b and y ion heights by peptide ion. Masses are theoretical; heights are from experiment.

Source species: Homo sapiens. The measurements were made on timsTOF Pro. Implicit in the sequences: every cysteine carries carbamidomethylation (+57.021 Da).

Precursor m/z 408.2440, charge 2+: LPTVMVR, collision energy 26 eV
```text
702.40, 60 [y6+]
605.34, 100 [y5+]
542.30, 20 [b5+]
504.30, 78 [y4+]
405.23, 21 [y3+]
274.19, 30 [y2+]
```

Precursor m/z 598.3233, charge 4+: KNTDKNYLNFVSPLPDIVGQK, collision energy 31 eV
```text
1337.68, 10 [b11+]
1091.55, 11 [b9+]
1074.57, 12 [y19++]
977.51, 17 [b8+]
966.56, 20 [y9+]
966.53, 22 [y17++]
869.51, 16 [y8+]
864.42, 9 [b7+]
817.93, 2 [b14++]
761.39, 19 [b13++]
756.43, 100 [y7+]
712.86, 26 [b12++]
669.35, 21 [b11++]
659.37, 27 [y6+]
619.81, 5 [b10++]
587.31, 14 [b5+]
546.28, 24 [b9++]
544.35, 36 [y5+]
527.30, 42 [y10++]
459.22, 13 [b4+]
431.26, 38 [y4+]
378.72, 22 [y7++]
344.19, 16 [b3+]
332.19, 2 [y3+]
275.17, 18 [y2+]
```

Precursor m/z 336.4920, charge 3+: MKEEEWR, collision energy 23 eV
```text
748.33, 35 [y5+]
619.28, 31 [y4+]
490.24, 59 [y3+]
438.71, 60 [y6++]
361.20, 61 [y2+]
310.15, 100 [y4++]
```

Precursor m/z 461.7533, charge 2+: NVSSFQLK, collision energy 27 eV
```text
808.46, 18 [y7+]
709.39, 100 [y6+]
622.36, 16 [y5+]
535.32, 38 [y4+]
388.26, 30 [y3+]
260.20, 25 [y2+]
```